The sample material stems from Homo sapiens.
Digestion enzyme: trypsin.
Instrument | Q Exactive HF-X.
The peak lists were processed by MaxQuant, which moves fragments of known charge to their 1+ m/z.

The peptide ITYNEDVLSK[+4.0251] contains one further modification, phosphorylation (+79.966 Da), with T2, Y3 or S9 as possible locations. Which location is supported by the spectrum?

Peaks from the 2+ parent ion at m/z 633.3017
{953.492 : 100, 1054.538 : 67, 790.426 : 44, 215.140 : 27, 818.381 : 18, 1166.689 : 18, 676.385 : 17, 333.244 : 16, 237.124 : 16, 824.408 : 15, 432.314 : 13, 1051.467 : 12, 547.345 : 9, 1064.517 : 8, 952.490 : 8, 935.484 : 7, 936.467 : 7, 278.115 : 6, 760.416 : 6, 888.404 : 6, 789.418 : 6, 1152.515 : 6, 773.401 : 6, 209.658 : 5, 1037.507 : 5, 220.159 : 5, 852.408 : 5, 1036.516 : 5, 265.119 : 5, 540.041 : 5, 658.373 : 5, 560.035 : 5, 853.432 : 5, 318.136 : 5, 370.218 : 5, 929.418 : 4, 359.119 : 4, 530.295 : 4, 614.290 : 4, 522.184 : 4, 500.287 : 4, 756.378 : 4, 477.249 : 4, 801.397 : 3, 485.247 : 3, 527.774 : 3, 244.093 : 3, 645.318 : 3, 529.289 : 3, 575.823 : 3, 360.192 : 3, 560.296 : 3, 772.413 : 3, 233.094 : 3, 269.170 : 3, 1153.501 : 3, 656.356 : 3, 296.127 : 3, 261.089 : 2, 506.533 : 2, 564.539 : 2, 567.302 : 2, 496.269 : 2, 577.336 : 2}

The modification lies on S9, hence ITYNEDVLS[+79.9663]K[+4.0251]. ion(s): y2 at 318.136, y4 at 530.295 and y7 at 888.404 | fits: S9 | does not fit: Y3. The modification must be on S9, not on T2, to fit b2 at 215.140, y7 at 888.404 and y8 at 1051.467.

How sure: confident
Explained peaks:
- 215.14: b2
- 220.16: y2-H3PO4
- 237.12: internal-TY-CO
- 244.09: internal-NE
- 265.12: internal-TY
- 278.12: internal-YN
- 318.14: y2
- 333.24: y3-H3PO4
- 359.12: internal-NED
- 360.19: b3-H2O
- 432.31: y4-H3PO4
- 477.25: y8-H3PO4++
- 522.18: internal-YNED
- 527.77: y9-H3PO4++
- 530.30: y4
- 547.35: y5-H3PO4
- 645.32: y5
- 676.39: y6-H3PO4
- 790.43: y7-H3PO4
- 888.40: y7
- 953.49: y8-H3PO4
- 1051.47: y8
- 1054.54: y9-H3PO4
- 1152.52: y9